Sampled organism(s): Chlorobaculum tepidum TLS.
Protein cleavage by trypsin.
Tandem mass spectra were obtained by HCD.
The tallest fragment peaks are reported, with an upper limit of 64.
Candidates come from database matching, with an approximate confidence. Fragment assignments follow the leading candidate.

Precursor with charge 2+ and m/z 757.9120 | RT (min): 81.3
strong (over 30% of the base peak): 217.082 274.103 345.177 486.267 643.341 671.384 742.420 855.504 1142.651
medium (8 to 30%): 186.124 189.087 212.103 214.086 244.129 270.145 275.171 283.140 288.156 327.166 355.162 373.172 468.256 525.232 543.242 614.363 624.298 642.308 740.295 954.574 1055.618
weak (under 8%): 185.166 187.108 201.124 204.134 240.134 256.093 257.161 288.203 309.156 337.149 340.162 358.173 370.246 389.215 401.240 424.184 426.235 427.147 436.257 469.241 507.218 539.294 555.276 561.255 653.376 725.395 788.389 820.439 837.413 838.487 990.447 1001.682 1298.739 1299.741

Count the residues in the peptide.
Residue count: 16.

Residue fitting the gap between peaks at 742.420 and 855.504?
The residue matching the gap of 113.084 is leucine or isoleucine (L/I), residue mass 113.084.

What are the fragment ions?
y2 = 204.134 | y3 = 275.171 | y4 = 389.215 | y5 = 486.267 | y6 = 614.363 | y7 = 671.384 | y8 = 742.420 | y9 = 855.504 | y10 = 954.574 | y11 = 1055.618 | y12 = 1142.651 | y14 = 1298.739 | b2 = 217.082 | b3 = 274.103 | b4 = 373.172 | b6 = 561.255 | y2-H2O = 186.124 | y2-NH3 = 187.108 | y3-H2O = 257.161 | y5-NH3 = 469.241 | y8-NH3 = 725.395 | y9-NH3 = 838.487 | b3-H2O = 256.093 | b4-H2O = 355.162 | b6-H2O = 543.242 | b7-H2O = 642.308 | a2 = 189.087 | a4 = 345.177 | int. TV = 201.124 | int. PN = 212.103 | int. GVS = 244.129 | int. VST-H2O = 270.145 | int. PNA = 283.140 | int. VST = 288.156 | int. PNAG = 340.162 | int. IAGK = 370.246 | int. STVI = 401.240 | y14 iso1 = 1299.741

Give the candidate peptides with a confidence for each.
1) SEGVSTVIAGKPNAGK 99%

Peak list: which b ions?
b2, b3, b4 and b6.

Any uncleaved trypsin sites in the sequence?
Zero.